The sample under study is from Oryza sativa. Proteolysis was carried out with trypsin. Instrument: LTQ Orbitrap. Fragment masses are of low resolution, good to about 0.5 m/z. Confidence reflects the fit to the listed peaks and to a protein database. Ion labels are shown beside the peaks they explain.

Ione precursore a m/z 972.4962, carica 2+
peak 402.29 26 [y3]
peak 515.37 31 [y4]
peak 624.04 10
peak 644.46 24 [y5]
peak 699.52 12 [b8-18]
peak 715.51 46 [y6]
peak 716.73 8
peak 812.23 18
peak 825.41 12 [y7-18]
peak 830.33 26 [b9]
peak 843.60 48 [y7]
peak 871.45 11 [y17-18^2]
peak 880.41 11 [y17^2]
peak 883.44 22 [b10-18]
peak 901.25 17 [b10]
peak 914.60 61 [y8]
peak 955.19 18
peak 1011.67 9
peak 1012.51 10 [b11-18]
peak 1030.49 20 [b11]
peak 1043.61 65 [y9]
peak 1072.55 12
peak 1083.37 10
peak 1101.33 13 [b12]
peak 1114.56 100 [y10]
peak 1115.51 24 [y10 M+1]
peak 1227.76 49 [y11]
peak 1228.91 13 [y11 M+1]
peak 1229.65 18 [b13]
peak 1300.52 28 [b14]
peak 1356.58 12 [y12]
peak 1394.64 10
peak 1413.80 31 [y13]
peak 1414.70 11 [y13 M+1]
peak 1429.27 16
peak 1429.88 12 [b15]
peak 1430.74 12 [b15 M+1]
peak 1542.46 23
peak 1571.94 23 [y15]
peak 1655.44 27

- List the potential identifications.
  LAGMSAGEIAEAQAEILNR (99%)